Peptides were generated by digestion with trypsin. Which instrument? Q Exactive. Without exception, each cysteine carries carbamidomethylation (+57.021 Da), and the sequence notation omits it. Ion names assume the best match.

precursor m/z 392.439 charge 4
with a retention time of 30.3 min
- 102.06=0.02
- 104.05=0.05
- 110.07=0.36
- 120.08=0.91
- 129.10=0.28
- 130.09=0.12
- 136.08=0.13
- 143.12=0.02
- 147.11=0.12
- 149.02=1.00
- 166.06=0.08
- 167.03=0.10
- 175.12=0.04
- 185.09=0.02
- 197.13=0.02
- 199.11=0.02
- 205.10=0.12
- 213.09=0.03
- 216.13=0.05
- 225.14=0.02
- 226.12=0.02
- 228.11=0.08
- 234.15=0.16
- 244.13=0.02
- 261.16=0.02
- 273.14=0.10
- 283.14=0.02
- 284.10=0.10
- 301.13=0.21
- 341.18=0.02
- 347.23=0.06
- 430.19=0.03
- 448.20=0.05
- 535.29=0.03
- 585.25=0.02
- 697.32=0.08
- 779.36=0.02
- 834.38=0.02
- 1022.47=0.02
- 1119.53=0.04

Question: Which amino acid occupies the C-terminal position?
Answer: Lysine, K.

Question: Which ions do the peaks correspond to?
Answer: 147.11 y1 +K, 234.15 y2 +S, 347.23 y3 +L, 535.29 y5 +GM, 779.36 y7 +ED, 1022.47 y9 +DK, 1119.53 y10 +P, 448.20 b3 +FYH, 129.10 y1-H2O, 130.09 y1-NH3, 216.13 y2-H2O, 430.19 b3-H2O, 283.14 a2, 185.09 int(PD-CO), 213.09 int(PD), 244.13 int(DK), 273.14 int(YH-CO), 301.13 int(YH), 341.18 int(PDK), 585.25 int(PDKED), 102.06 imm. E, 104.05 imm. M, 110.07 imm. H, 120.08 imm. F, 136.08 imm. Y

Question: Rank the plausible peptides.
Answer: FYHPDKEDGMLSK
Estimated probability: 0.99
Alternatives: none